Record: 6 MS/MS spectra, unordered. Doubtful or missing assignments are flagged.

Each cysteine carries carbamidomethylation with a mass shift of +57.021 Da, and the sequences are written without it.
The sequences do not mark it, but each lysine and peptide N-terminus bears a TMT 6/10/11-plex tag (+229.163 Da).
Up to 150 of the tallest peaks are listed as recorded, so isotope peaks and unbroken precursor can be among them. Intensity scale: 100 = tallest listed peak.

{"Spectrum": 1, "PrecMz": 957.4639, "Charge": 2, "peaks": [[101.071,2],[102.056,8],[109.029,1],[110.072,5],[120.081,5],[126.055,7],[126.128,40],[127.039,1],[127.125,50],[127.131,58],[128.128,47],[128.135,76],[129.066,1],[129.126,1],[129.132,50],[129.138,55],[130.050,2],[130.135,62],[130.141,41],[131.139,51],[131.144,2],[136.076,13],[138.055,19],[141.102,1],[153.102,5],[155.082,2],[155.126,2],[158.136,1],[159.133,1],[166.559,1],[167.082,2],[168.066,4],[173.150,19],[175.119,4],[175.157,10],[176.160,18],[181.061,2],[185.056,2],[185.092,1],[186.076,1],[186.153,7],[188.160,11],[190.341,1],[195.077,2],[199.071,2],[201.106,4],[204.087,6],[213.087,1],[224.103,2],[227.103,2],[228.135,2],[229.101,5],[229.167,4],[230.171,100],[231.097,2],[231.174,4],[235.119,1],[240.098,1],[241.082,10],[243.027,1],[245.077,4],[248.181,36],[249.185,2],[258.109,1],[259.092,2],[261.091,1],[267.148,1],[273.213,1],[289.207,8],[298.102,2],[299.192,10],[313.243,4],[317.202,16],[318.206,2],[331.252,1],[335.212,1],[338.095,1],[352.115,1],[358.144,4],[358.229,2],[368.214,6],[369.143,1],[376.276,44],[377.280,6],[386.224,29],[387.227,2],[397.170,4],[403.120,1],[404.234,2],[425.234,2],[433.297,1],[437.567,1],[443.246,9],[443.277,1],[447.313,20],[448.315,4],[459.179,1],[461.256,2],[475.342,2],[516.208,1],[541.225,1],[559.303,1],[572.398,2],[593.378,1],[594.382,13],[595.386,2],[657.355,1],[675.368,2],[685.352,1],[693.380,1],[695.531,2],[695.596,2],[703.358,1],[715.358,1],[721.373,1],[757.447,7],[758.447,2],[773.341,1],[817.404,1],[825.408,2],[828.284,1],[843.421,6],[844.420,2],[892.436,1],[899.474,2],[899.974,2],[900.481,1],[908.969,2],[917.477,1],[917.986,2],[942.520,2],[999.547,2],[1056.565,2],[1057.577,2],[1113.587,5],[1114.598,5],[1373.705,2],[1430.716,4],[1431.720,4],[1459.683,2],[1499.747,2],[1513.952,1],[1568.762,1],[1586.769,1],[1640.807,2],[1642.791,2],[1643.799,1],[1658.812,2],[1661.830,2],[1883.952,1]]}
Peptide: SS[Phospho]GPYGGGGQYFAK (65%); alternatively S[Phospho]SGPYGGGGQYFAK (35%)
Too few site-determining ions to place the modification firmly.
Fragment matches, taking the likeliest candidate: y1 at 376.276, y2 at 447.313, y3 at 594.382, y4 at 757.447, y6 at 942.520, y7 at 999.547, y8 at 1056.565, y9 at 1113.587, y11 at 1373.705, y12 at 1430.716, b1 at 317.202, b3 at 541.225, y13-H3PO4 at 1499.747, b2-H3PO4 at 386.224, b3-H3PO4 at 443.246, b5-H3PO4 at 703.358, b7-H3PO4 at 817.404, a1 at 289.207, imm. Q at 101.071, imm. F at 120.081, imm. Y at 136.076, cleaved tag at 230.171, reporter ion at 126.128, reporter ion at 127.125, reporter ion at 127.131, reporter ion at 128.128, reporter ion at 128.135, reporter ion at 129.126, reporter ion at 129.132, reporter ion at 129.138, reporter ion at 130.135, reporter ion at 130.141, reporter ion at 131.139, reporter ion at 131.144, cleaved tag+i at 231.174, b1+i at 318.206, y1+i at 377.280, b2-H3PO4+i at 387.227, y2+i at 448.315, y3+i at 595.386, y4+i at 758.447, y9+i at 1114.598, y12+i at 1431.720

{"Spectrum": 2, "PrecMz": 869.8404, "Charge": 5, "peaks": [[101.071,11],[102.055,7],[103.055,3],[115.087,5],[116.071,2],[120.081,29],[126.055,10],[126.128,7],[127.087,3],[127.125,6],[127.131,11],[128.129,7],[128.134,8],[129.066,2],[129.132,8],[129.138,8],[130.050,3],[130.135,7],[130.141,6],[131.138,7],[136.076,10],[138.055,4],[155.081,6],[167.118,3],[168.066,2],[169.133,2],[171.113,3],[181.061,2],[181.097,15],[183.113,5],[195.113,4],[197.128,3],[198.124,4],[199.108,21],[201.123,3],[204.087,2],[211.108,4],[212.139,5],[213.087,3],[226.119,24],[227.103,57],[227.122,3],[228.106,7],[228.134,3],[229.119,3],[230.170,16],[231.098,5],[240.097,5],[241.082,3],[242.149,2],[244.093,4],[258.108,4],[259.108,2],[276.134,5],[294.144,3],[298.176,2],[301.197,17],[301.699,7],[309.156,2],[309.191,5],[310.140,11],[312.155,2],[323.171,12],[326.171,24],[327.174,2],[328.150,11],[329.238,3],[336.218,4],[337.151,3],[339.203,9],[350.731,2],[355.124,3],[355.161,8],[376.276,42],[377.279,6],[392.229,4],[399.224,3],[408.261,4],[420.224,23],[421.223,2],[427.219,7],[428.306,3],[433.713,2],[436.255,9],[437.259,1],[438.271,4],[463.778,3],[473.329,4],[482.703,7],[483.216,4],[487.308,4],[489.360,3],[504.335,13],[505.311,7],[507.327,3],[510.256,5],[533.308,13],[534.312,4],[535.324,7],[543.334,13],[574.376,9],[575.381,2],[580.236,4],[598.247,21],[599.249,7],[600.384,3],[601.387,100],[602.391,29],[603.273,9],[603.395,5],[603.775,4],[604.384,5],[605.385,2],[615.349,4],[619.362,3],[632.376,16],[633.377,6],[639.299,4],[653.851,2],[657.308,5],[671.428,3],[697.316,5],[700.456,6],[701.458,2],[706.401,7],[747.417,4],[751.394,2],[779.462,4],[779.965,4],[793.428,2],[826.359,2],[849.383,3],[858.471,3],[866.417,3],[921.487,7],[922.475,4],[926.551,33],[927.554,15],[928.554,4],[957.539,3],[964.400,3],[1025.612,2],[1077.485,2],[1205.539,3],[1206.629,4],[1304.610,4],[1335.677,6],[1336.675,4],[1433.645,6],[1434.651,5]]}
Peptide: unassigned

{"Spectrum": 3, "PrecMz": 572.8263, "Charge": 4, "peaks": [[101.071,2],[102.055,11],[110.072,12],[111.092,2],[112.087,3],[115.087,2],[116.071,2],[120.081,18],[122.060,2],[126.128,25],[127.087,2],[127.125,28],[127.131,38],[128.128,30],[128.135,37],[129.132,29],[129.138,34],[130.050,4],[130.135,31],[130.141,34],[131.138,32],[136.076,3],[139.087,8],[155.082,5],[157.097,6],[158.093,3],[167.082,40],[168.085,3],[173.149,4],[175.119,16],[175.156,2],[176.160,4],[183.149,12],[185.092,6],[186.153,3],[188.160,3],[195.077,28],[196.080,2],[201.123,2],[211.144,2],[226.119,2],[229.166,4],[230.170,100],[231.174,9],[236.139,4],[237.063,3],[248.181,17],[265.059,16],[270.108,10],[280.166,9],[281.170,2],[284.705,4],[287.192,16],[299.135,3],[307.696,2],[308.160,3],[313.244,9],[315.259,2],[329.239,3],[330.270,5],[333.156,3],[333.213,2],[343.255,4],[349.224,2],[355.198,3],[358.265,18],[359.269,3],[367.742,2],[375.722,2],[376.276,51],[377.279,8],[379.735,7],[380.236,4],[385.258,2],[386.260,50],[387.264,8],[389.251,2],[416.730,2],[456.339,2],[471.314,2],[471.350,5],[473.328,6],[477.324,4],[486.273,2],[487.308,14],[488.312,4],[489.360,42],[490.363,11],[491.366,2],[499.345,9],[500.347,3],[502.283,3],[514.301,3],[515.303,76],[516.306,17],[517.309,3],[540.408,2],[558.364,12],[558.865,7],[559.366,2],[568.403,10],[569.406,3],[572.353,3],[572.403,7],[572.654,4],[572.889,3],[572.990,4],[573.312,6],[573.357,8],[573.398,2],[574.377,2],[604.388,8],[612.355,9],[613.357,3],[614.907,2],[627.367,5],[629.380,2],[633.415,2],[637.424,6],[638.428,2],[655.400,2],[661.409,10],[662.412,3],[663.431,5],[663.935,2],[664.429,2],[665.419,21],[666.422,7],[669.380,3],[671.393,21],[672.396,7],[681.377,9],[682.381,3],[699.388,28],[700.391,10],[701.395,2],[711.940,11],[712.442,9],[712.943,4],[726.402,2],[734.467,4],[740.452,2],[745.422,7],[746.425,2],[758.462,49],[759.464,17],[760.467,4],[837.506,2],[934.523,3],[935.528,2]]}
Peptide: GVEPSPS[Phospho]PIKPGDIK (95%); alternatively GVEPS[Phospho]PSPIKPGDIK (5%)
Too few site-determining ions to place the modification firmly.
Chemical formula: C92[13C]12H174N20[15N]3O31P | Precursor error: -1.6 ppm
Fragment matches, taking the likeliest candidate: y1 at 376.276, y2 at 489.360, y3 at 604.388, y4 at 661.409, y5 at 758.462, y5^2 at 379.735, y6^2 at 558.364, y7^2 at 614.907, y8^2 at 663.431, b1 at 287.192, b2 at 386.260, b3 at 515.303, b4 at 612.355, b5 at 699.388, y2-H2O at 471.350, y5-H2O at 740.452, b5-H2O at 681.377, a2 at 358.265, a3 at 487.308, a5 at 671.393, internal PG-CO at 127.087, internal PG at 155.082, internal PS-CO at 157.097, internal PS-H2O at 167.082, internal PI-CO at 183.149, internal PS at 185.092, internal PI at 211.144, internal PS[Phospho]-CO at 237.063, internal PS[Phospho] at 265.059, internal PGD at 270.108, internal PIK at 568.403, internal KPGD at 627.367, internal PIKPGD at 837.506, imm. E at 102.055, cleaved tag at 230.170, reporter ion at 126.128, reporter ion at 127.125, reporter ion at 127.131, reporter ion at 128.128, reporter ion at 128.135, reporter ion at 129.132, reporter ion at 129.138, reporter ion at 130.135, reporter ion at 130.141, reporter ion at 131.138, internal PS-H2O+i at 168.085, cleaved tag+i at 231.174, a2+i at 359.269, y1+i at 377.279, y5^2+i at 380.236, b2+i at 387.264, a3+i at 488.312, y2+i at 490.363, y2+2i at 491.366, b3+i at 516.306, b3+2i at 517.309, y6^2+i at 558.865, y6^2+2i at 559.366, internal PIK+i at 569.406, b4+i at 613.357, y4+i at 662.412, y8^2+i at 663.935, y8^2+2i at 664.429, a5+i at 672.396, b5-H2O+i at 682.381, b5+i at 700.391, b5+2i at 701.395, y5+i at 759.464, y5+2i at 760.467

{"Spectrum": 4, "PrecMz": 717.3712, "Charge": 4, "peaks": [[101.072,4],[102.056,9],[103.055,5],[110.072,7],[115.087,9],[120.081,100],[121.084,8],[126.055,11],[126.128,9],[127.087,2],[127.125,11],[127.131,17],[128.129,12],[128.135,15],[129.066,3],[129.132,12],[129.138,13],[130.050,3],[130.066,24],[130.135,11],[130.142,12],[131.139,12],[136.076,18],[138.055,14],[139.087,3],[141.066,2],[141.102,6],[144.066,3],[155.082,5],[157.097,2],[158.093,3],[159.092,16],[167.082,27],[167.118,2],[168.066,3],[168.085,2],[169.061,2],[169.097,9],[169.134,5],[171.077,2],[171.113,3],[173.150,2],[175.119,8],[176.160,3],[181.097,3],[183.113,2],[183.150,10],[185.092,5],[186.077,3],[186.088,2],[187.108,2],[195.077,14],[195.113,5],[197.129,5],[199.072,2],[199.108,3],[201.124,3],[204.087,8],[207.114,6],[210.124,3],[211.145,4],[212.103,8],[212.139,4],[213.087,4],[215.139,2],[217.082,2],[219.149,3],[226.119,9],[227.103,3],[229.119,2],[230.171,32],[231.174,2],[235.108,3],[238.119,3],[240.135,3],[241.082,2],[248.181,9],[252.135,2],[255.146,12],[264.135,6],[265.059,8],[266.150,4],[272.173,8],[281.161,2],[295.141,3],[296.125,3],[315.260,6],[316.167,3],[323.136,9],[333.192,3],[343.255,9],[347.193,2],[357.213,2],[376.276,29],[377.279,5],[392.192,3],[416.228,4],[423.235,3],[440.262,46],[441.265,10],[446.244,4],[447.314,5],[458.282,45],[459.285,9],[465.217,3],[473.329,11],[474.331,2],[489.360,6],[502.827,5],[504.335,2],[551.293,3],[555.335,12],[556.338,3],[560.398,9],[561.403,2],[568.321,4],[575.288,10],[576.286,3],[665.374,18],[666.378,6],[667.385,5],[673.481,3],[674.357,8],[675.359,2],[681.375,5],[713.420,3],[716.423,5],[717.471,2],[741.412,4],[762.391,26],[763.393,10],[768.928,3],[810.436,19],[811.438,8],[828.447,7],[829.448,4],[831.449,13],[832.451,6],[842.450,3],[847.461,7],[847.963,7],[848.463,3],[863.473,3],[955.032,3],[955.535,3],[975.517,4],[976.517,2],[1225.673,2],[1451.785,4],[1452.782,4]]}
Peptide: IDPWSFVSAGPRPSPLPS[Phospho]PQPAPR with an M+1 precursor (99%)
Chemical formula: C126[13C]4H199N33[15N]O37P
Fragment matches: y1 at 175.119, y2 at 272.173, y4 at 440.262, y5 at 568.321, y6 at 665.374, y6^2 at 333.192, y8^2 at 465.217, b1 at 343.255, b2 at 458.282, b3 at 555.335, b4 at 741.412, b5 at 828.447, b6 at 975.517, y1-NH3 at 158.093, y2-NH3 at 255.146, y4-NH3 at 423.235, y5-NH3 at 551.293, y8-H3PO4 at 831.449, y8-H3PO4^2 at 416.228, y12-H3PO4 at 1225.673, y17-H3PO4^2 at 847.461, b5-H2O at 810.436, a1 at 315.260, a4 at 713.420, internal GP-CO at 127.087, internal AG at 129.066, internal PA-CO at 141.102, internal GP at 155.082, internal PS-CO at 157.097, internal PS-H2O at 167.082, internal PA at 169.097, internal PL-CO at 183.150, internal PS at 185.092, internal VS at 187.108, internal SF-CO at 207.114, internal PL at 211.145, internal DP at 213.087, internal PQ at 226.119, internal SF at 235.108, internal PS[Phospho] at 265.059, internal PAP at 266.150, imm. Q at 101.072, imm. F at 120.081, imm. W at 159.092, cleaved tag at 230.171, reporter ion at 126.128, reporter ion at 127.125, reporter ion at 127.131, reporter ion at 128.129, reporter ion at 128.135, reporter ion at 129.132, reporter ion at 129.138, reporter ion at 130.135, reporter ion at 130.142, reporter ion at 131.139, imm. F+i at 121.084, internal PS-H2O+i at 168.085, cleaved tag+i at 231.174, y4+i at 441.265, b2+i at 459.285, b3+i at 556.338, y6+i at 666.378, y6+2i at 667.385, b5-H2O+i at 811.438, b5+i at 829.448, y8-H3PO4+i at 832.451, y17-H3PO4^2+i at 847.963, y17-H3PO4^2+2i at 848.463, b6+i at 976.517

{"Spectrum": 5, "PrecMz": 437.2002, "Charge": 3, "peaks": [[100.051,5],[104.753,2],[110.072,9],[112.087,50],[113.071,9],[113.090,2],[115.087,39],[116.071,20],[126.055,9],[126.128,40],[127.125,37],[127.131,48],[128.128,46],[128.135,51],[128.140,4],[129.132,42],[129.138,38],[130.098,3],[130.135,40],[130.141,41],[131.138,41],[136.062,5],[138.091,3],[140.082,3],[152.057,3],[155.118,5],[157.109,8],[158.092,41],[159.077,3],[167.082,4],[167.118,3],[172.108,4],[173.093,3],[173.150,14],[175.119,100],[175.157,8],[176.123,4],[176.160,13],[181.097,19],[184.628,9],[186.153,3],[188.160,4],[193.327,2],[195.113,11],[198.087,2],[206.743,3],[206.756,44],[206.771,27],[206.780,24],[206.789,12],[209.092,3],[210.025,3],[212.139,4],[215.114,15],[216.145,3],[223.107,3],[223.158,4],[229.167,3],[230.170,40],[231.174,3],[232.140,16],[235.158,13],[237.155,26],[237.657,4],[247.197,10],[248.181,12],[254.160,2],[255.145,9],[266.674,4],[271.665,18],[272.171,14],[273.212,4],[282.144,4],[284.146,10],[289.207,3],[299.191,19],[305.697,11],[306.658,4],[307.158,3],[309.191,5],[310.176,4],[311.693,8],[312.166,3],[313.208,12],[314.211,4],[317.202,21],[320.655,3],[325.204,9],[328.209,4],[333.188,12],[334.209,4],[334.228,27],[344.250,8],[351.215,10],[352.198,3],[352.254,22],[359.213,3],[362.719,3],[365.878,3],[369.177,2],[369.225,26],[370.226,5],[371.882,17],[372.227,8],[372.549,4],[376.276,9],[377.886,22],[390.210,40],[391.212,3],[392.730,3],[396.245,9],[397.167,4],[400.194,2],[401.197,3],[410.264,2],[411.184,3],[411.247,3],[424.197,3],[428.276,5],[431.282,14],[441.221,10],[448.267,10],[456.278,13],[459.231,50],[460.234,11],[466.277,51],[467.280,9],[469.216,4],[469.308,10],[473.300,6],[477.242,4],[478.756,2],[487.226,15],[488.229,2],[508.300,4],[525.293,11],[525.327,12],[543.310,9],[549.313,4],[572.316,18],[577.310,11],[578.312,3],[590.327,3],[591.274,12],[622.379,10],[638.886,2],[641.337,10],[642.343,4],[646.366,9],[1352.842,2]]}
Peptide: SRS[Phospho]LS[Phospho]GTGR (99%)
Chemical formula: C43[13C]4H87N16[15N]O22P2 | Precursor error: -0.3 ppm
Fragment matches: y1 at 175.119, y2 at 232.140, y3 at 333.188, y4 at 390.210, b1 at 317.202, b2 at 473.300, b2^2 at 237.155, b3^2 at 320.655, y1-H2O at 157.109, y1-NH3 at 158.092, y2-NH3 at 215.114, y5-H3PO4 at 459.231, y6-H3PO4 at 572.316, b2-NH3 at 456.278, b3-H3PO4^2 at 271.665, b4-H3PO4^2 at 328.209, a1 at 289.207, imm. R-NH3 at 112.087, cleaved tag at 230.170, reporter ion at 126.128, reporter ion at 127.125, reporter ion at 127.131, reporter ion at 128.128, reporter ion at 128.135, reporter ion at 128.140, reporter ion at 129.132, reporter ion at 129.138, reporter ion at 130.135, reporter ion at 130.141, reporter ion at 131.138, imm. R-NH3+i at 113.090, y1+i at 176.123, cleaved tag+i at 231.174, b2^2+i at 237.657, y4+i at 391.212, y5-H3PO4+i at 460.234

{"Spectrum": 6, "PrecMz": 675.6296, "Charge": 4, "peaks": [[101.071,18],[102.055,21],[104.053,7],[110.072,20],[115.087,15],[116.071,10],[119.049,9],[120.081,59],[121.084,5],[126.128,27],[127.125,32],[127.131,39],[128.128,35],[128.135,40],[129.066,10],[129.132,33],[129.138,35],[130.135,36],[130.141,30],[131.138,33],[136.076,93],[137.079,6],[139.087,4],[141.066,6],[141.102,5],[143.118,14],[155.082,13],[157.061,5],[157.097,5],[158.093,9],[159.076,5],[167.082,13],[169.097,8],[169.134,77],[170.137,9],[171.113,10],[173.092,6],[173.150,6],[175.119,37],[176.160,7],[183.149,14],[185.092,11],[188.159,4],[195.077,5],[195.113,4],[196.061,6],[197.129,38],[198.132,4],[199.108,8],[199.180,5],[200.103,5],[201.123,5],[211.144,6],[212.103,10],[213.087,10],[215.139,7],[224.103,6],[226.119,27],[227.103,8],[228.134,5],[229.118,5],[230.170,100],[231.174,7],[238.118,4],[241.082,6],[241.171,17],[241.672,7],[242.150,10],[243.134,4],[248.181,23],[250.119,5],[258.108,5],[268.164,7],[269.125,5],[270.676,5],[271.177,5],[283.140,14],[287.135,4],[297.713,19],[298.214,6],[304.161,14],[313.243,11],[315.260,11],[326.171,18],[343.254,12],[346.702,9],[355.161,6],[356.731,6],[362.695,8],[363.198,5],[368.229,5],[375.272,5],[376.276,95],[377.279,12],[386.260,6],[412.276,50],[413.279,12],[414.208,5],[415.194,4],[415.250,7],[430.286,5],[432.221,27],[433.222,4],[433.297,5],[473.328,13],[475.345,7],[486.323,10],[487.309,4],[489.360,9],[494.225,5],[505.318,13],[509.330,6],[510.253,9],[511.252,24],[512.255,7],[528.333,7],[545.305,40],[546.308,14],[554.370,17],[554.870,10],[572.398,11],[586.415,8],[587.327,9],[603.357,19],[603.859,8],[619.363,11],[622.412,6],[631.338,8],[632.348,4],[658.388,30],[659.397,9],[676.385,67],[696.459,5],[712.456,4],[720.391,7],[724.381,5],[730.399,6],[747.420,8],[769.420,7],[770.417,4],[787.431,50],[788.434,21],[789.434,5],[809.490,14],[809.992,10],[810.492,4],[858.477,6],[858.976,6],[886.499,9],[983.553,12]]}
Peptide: IS[Phospho]PIQKPQGLDPVEILQER with an M+1 precursor (99%)
Chemical formula: C112[13C]8H203N28[15N]2O37P
Fragment matches: y1 at 175.119, y2 at 304.161, y3 at 432.221, y4 at 545.305, y5 at 658.388, y6 at 787.431, y7 at 886.499, y8 at 983.553, b1 at 343.254, b2 at 510.253, b4 at 720.391, b6^2 at 603.357, b11^2 at 858.477, y1-NH3 at 158.093, y2-NH3 at 287.135, y3-H2O at 414.208, y3-NH3 at 415.194, y6-H2O at 769.420, b2-H3PO4 at 412.276, b3-H3PO4 at 509.330, b4-H3PO4 at 622.412, b6-H3PO4^2 at 554.370, b11-H3PO4^2 at 809.490, a1 at 315.260, internal PQG at 283.140, internal LDP at 326.171, internal PQGLD at 511.252, internal PIQK at 696.459, imm. Q at 101.071, imm. E at 102.055, cleaved tag at 230.170, reporter ion at 126.128, reporter ion at 127.125, reporter ion at 127.131, reporter ion at 128.128, reporter ion at 128.135, reporter ion at 129.132, reporter ion at 129.138, reporter ion at 130.135, reporter ion at 130.141, reporter ion at 131.138, cleaved tag+i at 231.174, b2-H3PO4+i at 413.279, y3+i at 433.222, internal PQGLD+i at 512.255, y4+i at 546.308, b6-H3PO4^2+i at 554.870, b6^2+i at 603.859, y5+i at 659.397, y6-H2O+i at 770.417, y6+i at 788.434, y6+2i at 789.434, b11-H3PO4^2+i at 809.992, b11-H3PO4^2+2i at 810.492, b11^2+i at 858.976

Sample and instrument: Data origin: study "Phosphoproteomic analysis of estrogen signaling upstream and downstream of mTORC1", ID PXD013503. Species: Homo sapiens. The study examines how estrogen signaling in breast cancer cells acts upstream and downstream of mTORC1 by comparing phosphoproteomes of cells treated with estrogen alone or with estrogen plus the mTOR inhibitor rapamycin. The samples were TMT-labelled and pooled, and each run holds all conditions mixed. The experiment used Q Exactive as its mass spectrometer.